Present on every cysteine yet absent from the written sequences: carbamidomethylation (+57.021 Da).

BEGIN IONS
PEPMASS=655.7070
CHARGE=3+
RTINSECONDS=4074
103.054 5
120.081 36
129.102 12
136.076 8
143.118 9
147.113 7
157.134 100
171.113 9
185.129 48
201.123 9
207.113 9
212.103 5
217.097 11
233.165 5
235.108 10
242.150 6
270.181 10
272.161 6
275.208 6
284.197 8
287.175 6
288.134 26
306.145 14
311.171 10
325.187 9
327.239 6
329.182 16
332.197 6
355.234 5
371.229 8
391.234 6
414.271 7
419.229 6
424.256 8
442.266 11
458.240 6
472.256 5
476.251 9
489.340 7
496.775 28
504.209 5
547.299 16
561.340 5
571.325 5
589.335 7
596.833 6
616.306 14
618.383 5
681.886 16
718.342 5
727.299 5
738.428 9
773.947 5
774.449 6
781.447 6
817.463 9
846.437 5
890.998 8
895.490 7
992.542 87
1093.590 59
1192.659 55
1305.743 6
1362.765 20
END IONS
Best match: ALFSALGIVTPNYETLKK
Reliability: 99%
Also possible: nothing close
Mods: none; Elemental formula: C92H149N21O26; Mass error: +0.5 ppm; Explained intensity: 86%; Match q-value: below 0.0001; From protein: Adenylosuccinate synthetase (purA, A0AA86AP15); Residues: 166-183; Observed mass: 1964.099 Da; Order not fixed by the main ion series: A1-L2, T15-L16
Peak labels:
| m/z | ion |
|---|---|
| 157.134 | a2+ |
| 992.542 | y8+ |
| 1093.590 | y9+ |
| 1192.659 | y10+ |
| 185.129 | b2+ |
| 120.081 | F immonium |
| 496.775 | y8++ |
| 288.134 | int. FSA-H2O |
| 1362.765 | y12+ |
| 547.299 | y9++ |
| 681.886 | y12++ |
| 329.182 | int. SALG |
| 306.145 | int. FSA |
| 129.102 | y1-H2O+ |
| 217.097 | int. FS-H2O |
| 235.108 | int. FS |
| 270.181 | int. GIV |
| 738.428 | y13++ |
| 171.113 | int. LG |
| 201.123 | int. VT |
| 143.118 | int. LG-CO |
| 817.463 | y15++ |
| 207.113 | int. FS-CO |
| 890.998 | y16++ |
| 284.197 | int. LGI |
| 136.076 | Y immonium |
| 371.229 | int. GIVT |
| 147.113 | y1+ |
| 489.340 | y4+ |
| 895.490 | y7+ |
| 419.229 | b4+ |
| 1305.743 | y11+ |
| 272.161 | int. SAL |
| 391.234 | a4+ |
| 242.150 | int. ALG |
| 781.447 | y6+ |
| 774.449 | y14++ M+1 |
| 332.197 | b3+ |
| 596.833 | y10++ |
| 275.208 | y2+ |
| 472.256 | b5-H2O+ |
| 773.947 | y14++ |
| 618.383 | y5+ |
| 212.103 | int. PN |
| 718.342 | int. PNYETL |
| 504.209 | int. PNYE |
| 355.234 | int. ALGI |

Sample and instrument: Organisms in this study: Sulfurospirillum multivorans and Sulfurospirillum cavolei NBRC 109482. Digestion protease: trypsin. Fragmentation: HCD; instrument: Orbitrap Fusion.